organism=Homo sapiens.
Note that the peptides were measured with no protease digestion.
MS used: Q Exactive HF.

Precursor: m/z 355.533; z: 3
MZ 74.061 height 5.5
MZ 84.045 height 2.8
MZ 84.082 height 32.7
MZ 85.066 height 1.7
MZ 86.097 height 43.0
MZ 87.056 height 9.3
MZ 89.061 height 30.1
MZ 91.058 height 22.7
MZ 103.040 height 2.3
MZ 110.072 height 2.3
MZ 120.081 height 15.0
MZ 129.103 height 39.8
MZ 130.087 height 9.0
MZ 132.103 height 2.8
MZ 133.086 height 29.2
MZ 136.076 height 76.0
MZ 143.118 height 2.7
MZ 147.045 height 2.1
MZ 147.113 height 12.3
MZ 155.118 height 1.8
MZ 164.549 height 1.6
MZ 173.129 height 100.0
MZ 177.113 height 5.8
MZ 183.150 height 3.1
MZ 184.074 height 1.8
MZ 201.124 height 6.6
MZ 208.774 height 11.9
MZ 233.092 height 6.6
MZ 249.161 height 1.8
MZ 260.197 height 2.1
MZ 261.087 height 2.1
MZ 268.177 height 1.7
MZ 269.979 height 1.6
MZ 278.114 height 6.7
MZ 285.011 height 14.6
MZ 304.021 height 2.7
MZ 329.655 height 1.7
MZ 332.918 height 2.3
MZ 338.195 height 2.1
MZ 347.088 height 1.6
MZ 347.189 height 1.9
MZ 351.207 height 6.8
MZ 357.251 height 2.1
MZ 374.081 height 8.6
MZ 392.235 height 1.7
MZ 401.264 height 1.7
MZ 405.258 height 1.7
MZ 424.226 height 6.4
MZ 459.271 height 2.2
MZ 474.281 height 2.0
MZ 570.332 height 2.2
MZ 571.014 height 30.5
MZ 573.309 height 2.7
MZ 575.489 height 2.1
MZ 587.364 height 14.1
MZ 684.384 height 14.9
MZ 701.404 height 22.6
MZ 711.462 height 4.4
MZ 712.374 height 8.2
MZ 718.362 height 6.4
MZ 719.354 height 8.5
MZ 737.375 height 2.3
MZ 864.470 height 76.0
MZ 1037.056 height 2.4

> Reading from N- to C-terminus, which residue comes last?
Residue: lysine (K).

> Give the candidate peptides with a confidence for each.
SLYNLRGNK
Chance of being right: 0.99
Competing matches: none close

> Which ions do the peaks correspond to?
* 147.113 = y1
* 74.061 = y1++
* 474.281 = y4
* 587.364 = y5
* 701.404 = y6
* 351.207 = y6++
* 864.470 = y7
* 201.124 = b2
* 129.103 = y1-H2O
* 130.087 = y1-NH3
* 570.332 = y5-NH3
* 684.384 = y6-NH3
* 424.226 = y7-NH3++
* 573.309 = b5-H2O
* 173.129 = a2
* 278.114 = int(YN)
* 84.082 = immonium K-NH3
* 86.097 = immonium L/I
* 87.056 = immonium N
* 136.076 = immonium Y

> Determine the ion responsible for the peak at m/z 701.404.
The peak at m/z 701.404 belongs to y6, i.e. the last 6 residues (NLRGNK), charge 1+.

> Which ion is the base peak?
You are looking at a2 at m/z 173.129, which corresponds to the first 2 residues (SL), charge 1+, minus CO.

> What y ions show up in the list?
y1, y4, y5, y6 and y7.

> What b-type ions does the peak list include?
b2.